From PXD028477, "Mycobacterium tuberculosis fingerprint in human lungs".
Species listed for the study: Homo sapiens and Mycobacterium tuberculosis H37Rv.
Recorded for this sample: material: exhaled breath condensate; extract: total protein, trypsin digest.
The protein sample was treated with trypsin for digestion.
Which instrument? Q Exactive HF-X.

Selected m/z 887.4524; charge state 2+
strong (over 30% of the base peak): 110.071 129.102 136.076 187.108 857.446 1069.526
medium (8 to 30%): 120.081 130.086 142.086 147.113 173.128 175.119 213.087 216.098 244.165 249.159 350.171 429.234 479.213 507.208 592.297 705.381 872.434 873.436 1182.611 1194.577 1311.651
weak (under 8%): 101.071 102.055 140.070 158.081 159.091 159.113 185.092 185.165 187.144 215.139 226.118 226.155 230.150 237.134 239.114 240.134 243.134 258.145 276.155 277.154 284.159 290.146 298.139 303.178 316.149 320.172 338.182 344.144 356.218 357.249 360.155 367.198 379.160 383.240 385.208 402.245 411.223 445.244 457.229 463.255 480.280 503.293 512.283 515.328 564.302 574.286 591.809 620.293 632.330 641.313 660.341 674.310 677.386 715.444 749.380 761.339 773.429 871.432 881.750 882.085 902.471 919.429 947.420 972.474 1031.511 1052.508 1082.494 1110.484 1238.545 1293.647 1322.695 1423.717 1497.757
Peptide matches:
#1 LYK(cm)ELPDPQESIQR	favoured
Precursor neutral mass: 1772.890 Da
Fragment annotation: y1 (175.119), y2 (303.178), y4 (503.293), y5 (632.330), y7 (857.446), y8 (972.474), y9 (1069.526), y10 (1182.611), y10++ (591.809), y11 (1311.651), y12 (1497.757), y12++ (749.380), b2 (277.154), b3 (463.255), b4 (592.297), b5 (705.381), y9-NH3 (1052.508), y11-H2O (1293.647), b3-H2O (445.244), b4-H2O (574.286), a2 (249.159), a4 (564.302), a5 (677.386), int(PD-CO) (185.092), int(PD) (213.087), int(EL-CO) (215.139), int(PQ) (226.118), int(EL) (243.134), int(K(cm)E-H2O) (298.139), int(K(cm)E) (316.149), int(YK(cm)) (350.171), int(K(cm)EL-H2O) (411.223), int(K(cm)EL) (429.234), int(YK(cm)E) (479.213), imm(Q) (101.071), imm(E) (102.055), imm(Y) (136.076)